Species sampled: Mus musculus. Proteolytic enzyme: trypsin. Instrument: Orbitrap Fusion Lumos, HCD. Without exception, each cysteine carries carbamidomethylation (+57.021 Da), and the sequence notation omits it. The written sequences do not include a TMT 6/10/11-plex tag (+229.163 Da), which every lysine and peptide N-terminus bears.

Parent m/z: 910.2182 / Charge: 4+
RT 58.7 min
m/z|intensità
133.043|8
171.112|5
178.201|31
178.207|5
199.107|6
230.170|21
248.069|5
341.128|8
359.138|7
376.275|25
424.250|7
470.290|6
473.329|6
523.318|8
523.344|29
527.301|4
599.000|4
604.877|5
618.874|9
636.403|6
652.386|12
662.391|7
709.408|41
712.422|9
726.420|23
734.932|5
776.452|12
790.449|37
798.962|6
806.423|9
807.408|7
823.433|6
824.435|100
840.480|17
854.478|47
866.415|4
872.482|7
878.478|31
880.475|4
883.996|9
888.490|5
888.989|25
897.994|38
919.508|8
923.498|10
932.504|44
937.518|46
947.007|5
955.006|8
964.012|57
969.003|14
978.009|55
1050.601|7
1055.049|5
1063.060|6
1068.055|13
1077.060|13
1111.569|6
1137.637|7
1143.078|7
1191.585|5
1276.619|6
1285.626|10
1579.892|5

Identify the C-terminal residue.
Lysine, written K.

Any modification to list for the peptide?
Yes, modified as follows: deamidation on N24.

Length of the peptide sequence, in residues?
The peptide has 28 residues.

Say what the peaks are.
mz,ion
133.043,imm. C(cam)
171.112,int PT-CO
199.107,int PT
230.170,intact tag
248.069,int SC
341.128,int CPT-H2O
359.138,int CPT
376.275,y1+
424.250,b2+
470.290,b6++
523.318,b3+
523.344,y2+
527.301,b12+++
599.000,b14+++
618.874,b9++
636.403,b4+
652.386,y3+
662.391,b10++
709.408,y4+
726.420,b11++
790.449,b12++
806.423,y5-H2O+
807.408,y5-NH3+
824.435,y5+
854.478,b13++
888.989,b14-H2O++
897.994,b14++
919.508,y6-H2O+
937.518,y6+
969.003,b15-H2O++
978.009,b15++
1050.601,y7+
1068.055,b17-H2O++
1077.060,b17++
1137.637,y8+
1191.585,b19-H2O++
1285.626,b21-H2O++
1579.892,b12+

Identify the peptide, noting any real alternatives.
- GHVLFRPTVSQQQSCPTCSTSLLN[Deamidated]GEFK (prob. 99%)

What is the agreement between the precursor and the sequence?
From the calculated m/z, 910.2181, an error of +0.1 ppm follows.

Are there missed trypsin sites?
No missed sites.

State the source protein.
Inter-alpha-trypsin inhibitor heavy chain H1 (Itih1, Q61702), residues 227 to 254.

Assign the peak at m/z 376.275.
Identity of m/z 376.275: y1+ - the last residue (K), charge 1+.